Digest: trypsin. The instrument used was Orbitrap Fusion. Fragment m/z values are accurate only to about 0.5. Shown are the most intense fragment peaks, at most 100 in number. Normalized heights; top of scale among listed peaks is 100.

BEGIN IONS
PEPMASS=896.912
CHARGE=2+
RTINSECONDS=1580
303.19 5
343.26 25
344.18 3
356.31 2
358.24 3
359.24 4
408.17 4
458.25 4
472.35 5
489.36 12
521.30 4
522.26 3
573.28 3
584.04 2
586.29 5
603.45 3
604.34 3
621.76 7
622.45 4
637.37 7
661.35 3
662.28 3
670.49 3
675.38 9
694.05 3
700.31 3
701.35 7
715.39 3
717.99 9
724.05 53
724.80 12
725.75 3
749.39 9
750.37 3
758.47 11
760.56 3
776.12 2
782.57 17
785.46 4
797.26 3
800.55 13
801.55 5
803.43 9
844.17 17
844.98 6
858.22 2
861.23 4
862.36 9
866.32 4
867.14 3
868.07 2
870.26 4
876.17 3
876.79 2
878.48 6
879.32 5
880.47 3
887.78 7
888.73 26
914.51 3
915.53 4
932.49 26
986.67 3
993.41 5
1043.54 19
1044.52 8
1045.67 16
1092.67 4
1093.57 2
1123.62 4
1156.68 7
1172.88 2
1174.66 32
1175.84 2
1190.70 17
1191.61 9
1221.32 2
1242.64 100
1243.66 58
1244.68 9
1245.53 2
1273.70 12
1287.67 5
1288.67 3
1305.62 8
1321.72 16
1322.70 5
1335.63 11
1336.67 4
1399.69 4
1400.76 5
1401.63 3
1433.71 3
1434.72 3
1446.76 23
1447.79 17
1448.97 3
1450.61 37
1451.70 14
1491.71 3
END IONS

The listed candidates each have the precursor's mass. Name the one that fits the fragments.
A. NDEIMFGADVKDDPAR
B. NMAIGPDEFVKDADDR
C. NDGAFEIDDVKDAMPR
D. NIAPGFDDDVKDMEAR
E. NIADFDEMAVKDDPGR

Answer: A
How many b and y ions match? 25 for A, 1 for B, 5 for C, 8 for D and 1 for E.

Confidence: 99%
Ions assigned: 343.26 = y3, 458.25 = y4, 573.28 = y5, 701.35 = y6, 800.55 = y7, 915.53 = y8, 1043.54 = y10, 1190.70 = y11, 1321.72 = y12, 661.35 = y12 2+, 717.99 = y13 2+, 782.57 = y14 2+, 359.24 = b3, 472.35 = b4, 750.37 = b6, 878.48 = b8, 993.41 = b9, 1335.63 = b12, 1450.61 = b13, 586.29 = b5-NH3, 1433.71 = b13-NH3, 888.73 = parent-NH3 2+, 801.55 = y7 isotope, 1044.52 = y10 isotope, 1191.61 = y11 isotope, 1322.70 = y12 isotope, 1336.67 = b12 isotope, 1451.70 = b13 isotope